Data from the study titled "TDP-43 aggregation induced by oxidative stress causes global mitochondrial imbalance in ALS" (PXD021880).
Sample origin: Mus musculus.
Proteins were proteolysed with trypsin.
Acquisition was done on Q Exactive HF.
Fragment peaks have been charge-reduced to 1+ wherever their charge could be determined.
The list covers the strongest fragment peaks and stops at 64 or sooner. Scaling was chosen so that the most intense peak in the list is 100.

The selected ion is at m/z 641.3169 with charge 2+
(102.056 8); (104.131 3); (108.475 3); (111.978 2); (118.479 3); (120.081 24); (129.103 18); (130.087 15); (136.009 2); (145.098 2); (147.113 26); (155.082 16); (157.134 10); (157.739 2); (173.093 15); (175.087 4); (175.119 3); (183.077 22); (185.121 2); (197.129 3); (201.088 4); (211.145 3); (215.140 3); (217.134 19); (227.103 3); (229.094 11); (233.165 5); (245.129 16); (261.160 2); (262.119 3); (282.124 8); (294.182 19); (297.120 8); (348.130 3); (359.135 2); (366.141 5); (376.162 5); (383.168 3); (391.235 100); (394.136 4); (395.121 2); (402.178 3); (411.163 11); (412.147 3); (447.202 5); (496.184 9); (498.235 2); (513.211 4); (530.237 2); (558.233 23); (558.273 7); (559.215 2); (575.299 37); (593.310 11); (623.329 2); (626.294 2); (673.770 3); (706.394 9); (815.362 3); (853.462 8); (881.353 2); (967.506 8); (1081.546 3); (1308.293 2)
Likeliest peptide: EANNFLW[+15.9949]PFK
How sure: strong
Other contenders: n/a
Mods: oxidation on W7; Formula: C62H84N14O16; Calculated monoisotopic mass: 1280.6190 Da; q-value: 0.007; Protein: Large ribosomal subunit protein uL30 (Rpl7, P14148); Precursor neutral mass: 1280.619 Da
Explained peaks:
102.056	a1
120.081	imm(F)
129.103	y1-H2O
130.087	y1-NH3
147.113	y1
173.093	a2
183.077	b2-H2O
201.088	b2
217.134	int. PF-CO
229.094	int. NN
233.165	int. FL-CO
245.129	int. PF
261.160	int. FL
262.119	int. NF
294.182	y2
297.120	b3-H2O
376.162	int. NNF
391.235	y3
411.163	b4-H2O
412.147	b4-NH3
447.202	int. W[+15.9949]PF
558.233	b5-H2O
559.215	b5-NH3
575.299	y4-H2O
593.310	y4
706.394	y5
853.462	y6
967.506	y7
1081.546	y8